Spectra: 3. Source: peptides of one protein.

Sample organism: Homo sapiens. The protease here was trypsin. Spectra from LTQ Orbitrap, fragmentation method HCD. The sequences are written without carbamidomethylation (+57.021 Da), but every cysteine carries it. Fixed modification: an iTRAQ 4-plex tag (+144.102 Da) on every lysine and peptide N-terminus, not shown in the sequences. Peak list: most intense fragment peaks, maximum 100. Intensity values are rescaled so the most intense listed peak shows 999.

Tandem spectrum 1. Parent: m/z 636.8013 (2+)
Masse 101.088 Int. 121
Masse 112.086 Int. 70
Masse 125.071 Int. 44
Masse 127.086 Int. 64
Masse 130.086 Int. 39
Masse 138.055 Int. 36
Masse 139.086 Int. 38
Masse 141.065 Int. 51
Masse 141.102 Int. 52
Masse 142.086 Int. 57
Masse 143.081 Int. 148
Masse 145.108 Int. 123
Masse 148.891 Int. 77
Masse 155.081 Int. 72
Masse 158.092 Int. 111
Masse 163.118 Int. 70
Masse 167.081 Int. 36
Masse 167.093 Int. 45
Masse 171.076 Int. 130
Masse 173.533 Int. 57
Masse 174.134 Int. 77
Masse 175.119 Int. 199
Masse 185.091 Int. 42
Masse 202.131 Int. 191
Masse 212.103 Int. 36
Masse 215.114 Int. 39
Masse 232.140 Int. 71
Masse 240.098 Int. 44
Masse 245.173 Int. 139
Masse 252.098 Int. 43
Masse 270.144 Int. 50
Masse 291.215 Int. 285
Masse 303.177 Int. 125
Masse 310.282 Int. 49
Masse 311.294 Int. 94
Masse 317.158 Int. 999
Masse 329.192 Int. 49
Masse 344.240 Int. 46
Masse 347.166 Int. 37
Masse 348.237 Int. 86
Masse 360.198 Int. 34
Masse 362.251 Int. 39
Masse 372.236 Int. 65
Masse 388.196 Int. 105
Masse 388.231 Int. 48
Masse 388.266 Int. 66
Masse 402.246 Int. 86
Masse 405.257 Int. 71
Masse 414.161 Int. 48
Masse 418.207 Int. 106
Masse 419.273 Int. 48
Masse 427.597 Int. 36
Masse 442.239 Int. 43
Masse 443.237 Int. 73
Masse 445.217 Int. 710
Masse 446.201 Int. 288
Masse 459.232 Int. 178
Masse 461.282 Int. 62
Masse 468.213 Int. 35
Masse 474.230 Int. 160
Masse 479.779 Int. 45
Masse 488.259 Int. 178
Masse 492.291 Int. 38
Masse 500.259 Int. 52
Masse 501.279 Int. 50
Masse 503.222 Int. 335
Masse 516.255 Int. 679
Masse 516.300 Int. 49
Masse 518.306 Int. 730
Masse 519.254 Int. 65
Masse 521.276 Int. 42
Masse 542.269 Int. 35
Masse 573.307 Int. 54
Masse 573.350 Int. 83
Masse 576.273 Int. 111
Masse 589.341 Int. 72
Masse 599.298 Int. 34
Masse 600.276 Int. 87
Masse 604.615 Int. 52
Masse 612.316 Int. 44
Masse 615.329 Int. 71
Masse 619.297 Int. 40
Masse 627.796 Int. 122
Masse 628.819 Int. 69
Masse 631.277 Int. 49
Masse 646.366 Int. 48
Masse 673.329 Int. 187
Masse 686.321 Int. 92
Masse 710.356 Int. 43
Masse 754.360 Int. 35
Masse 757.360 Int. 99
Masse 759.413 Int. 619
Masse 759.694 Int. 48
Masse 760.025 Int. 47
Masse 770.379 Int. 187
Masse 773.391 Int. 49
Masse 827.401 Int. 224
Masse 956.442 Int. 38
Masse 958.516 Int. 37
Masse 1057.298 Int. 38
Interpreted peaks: 112.086 -> imm R-NH3 | 145.108 -> tag ion | 158.092 -> y1-NH3 | 174.134 -> a1 | 175.119 -> y1 | 202.131 -> b1 | 303.177 -> y3 | 317.158 -> b2 | 418.207 -> a3 | 446.201 -> b3 | 503.222 -> b4 | 519.254 -> y5 | 576.273 -> y6 | 600.276 -> b5 | 627.796 -> prec-H2O++ | 673.329 -> y7 | 770.379 -> y8 | 827.401 -> y9 | 956.442 -> y10
Candidate: GDEGPPGSEGAR
Confidence: 98%

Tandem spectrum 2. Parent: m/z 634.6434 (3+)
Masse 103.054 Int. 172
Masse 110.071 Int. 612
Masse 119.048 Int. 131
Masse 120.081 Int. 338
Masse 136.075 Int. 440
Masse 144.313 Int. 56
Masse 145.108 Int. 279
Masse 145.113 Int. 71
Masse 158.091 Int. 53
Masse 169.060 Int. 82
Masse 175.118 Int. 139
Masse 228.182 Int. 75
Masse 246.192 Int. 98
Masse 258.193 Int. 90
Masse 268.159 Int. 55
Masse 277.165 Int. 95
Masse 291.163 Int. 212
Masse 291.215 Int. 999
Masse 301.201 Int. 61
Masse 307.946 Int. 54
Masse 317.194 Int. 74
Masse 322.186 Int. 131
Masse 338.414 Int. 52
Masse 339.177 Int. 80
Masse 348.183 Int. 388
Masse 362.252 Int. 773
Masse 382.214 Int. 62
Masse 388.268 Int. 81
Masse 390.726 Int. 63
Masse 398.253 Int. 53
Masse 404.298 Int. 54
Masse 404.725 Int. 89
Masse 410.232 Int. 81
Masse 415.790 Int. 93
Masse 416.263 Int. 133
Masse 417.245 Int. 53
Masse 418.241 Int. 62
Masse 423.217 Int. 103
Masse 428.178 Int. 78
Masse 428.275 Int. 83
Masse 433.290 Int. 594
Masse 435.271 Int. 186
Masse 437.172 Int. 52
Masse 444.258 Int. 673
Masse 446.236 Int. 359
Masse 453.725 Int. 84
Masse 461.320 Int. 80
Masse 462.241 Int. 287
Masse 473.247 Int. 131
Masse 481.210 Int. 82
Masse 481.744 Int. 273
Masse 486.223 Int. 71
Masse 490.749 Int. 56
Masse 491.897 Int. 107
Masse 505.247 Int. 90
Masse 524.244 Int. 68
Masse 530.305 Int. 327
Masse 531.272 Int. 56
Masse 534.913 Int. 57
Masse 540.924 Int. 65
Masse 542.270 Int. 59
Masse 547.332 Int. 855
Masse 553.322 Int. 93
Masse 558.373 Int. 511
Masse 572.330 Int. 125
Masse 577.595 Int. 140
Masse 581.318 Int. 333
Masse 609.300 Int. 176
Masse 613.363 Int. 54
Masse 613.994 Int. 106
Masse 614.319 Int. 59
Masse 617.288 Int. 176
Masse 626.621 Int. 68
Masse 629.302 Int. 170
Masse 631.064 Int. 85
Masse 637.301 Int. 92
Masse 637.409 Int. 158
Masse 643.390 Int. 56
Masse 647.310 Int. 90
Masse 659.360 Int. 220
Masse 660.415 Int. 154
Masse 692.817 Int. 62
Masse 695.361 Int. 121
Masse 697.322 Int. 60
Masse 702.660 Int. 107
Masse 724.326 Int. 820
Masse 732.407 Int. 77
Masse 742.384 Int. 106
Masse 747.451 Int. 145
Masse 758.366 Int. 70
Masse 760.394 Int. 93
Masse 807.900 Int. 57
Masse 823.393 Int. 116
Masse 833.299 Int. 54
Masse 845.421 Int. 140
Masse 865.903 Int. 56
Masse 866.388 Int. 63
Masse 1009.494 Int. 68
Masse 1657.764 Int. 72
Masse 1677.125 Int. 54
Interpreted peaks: 110.071 -> imm H | 120.081 -> imm F | 136.075 -> imm Y | 145.108 -> tag ion | 158.091 -> y1-NH3 | 175.118 -> y1 | 317.194 -> b2 | 322.186 -> y2 | 418.241 -> a3 | 423.217 -> y7++ | 435.271 -> y3 | 446.236 -> b3 | 572.330 -> y4 | 609.300 -> b4 | 647.310 -> y11++ | 659.360 -> y5 | 724.326 -> b5 | 823.393 -> b6 | 845.421 -> y7
Candidate: TAEYDVAYGESHLFR
Confidence: 99%

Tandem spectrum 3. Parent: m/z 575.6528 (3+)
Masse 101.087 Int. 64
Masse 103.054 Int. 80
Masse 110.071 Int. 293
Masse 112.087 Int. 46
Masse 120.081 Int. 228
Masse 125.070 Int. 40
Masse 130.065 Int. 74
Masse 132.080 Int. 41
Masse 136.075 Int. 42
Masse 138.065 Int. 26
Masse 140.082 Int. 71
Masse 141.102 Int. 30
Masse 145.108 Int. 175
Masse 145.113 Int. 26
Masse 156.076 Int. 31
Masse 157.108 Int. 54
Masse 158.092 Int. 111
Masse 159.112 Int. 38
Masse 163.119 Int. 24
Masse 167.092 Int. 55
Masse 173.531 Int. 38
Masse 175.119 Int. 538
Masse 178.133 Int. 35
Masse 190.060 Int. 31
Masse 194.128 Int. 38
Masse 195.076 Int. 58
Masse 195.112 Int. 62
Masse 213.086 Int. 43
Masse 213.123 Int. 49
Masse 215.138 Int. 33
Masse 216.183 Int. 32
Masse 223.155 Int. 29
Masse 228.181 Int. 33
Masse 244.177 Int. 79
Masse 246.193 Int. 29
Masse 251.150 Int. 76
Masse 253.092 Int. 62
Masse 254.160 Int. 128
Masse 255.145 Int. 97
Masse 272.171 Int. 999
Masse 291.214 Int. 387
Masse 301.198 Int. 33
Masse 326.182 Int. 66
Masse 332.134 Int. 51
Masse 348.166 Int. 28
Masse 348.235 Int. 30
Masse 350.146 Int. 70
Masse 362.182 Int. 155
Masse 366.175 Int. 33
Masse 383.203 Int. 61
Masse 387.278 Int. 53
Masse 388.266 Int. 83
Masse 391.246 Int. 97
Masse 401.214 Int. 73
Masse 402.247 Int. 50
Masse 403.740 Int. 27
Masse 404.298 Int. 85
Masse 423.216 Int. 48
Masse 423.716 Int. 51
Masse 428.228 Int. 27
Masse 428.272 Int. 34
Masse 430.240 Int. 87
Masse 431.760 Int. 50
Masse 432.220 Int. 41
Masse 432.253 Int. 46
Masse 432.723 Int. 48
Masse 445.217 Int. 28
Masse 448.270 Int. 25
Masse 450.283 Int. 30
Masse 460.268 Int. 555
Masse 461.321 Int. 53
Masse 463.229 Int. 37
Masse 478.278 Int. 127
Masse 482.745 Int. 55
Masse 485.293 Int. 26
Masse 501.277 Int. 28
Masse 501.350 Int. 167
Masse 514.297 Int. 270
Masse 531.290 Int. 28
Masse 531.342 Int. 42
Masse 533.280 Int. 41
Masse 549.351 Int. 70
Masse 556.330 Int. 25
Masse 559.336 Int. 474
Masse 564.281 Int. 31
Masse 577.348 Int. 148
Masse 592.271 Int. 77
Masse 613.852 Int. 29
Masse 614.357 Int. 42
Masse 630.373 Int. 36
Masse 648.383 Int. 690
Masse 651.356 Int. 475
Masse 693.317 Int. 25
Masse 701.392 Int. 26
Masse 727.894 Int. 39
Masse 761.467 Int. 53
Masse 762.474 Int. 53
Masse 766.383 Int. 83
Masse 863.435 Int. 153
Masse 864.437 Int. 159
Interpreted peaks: 110.071 -> imm H | 112.087 -> imm R-NH3 | 120.081 -> imm F | 145.108 -> tag ion | 157.108 -> y1-H2O | 158.092 -> y1-NH3 | 175.119 -> y1 | 213.086 -> int PD | 215.138 -> int IT | 216.183 -> a1 | 223.155 -> int HL-CO | 244.177 -> b1 | 251.150 -> int HL | 253.092 -> int DH | 254.160 -> y2-H2O | 255.145 -> y2-NH3 | 272.171 -> y2 | 326.182 -> y5++ | 350.146 -> int PDH | 366.175 -> int DHL | 383.203 -> y3-H2O | 391.246 -> b2 | 401.214 -> y3 | 423.216 -> y7-H2O++ | 423.716 -> y7-H2O++ M+1 | 432.220 -> y7++ | 450.283 -> a3 | 460.268 -> b3-H2O | 463.229 -> int PDHL | 478.278 -> b3 | 482.745 -> y8++ | 514.297 -> y4 | 549.351 -> a4 | 559.336 -> b4-H2O | 577.348 -> b4 | 592.271 -> int PDHLE | 630.373 -> b5-H2O | 648.383 -> b5 | 651.356 -> y5 | 761.467 -> b6 | 766.383 -> y6 | 863.435 -> y7 | 864.437 -> y7 M+1
Candidate: VFSVAITPDHLEPR
Confidence: 99%

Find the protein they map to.
Collagen alpha-1(VI) chain (COL6A1, P12109).

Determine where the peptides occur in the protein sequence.
VFSVAITPDHLEPR (186-199), GDEGPPGSEGAR (479-490), TAEYDVAYGESHLFR (991-1005).

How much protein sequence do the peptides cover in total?
Coverage: 41 of 1028 residues, 4%.